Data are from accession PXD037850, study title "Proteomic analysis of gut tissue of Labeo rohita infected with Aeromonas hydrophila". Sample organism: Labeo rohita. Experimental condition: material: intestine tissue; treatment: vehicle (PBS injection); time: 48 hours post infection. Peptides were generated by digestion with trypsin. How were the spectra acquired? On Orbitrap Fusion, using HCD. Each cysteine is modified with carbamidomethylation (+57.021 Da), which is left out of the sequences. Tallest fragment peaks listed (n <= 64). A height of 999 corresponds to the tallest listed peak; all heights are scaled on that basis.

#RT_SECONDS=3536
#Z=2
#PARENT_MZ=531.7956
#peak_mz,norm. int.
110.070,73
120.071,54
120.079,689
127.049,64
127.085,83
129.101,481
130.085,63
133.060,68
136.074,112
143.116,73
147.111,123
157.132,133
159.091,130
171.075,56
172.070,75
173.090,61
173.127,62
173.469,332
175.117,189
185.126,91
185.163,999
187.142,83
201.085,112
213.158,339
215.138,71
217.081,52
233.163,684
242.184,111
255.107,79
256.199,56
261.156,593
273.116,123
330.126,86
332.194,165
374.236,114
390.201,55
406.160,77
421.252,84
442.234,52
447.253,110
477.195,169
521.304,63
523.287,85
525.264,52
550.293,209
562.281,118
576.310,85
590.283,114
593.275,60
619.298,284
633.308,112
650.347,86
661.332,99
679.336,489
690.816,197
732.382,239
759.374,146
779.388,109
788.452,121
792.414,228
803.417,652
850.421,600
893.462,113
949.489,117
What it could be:
  IVAEEFLKN [0.99]
Modifications: none | Chemical formula: C49H79N11O15 | Calculated mass: 1061.5757 Da | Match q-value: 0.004 | Residues the ladder does not order: none
Interpreted peaks:
  120.079 immonium F
  133.060 y1
  185.163 a2
  213.158 b2
  256.199 a3
  261.156 y2
  330.126 internal AEE
  374.236 y3
  390.201 y6^2
  406.160 internal EEF
  477.195 internal AEEF
  521.304 y4
  650.347 y5
  779.388 y6
  850.421 y7
  949.489 y8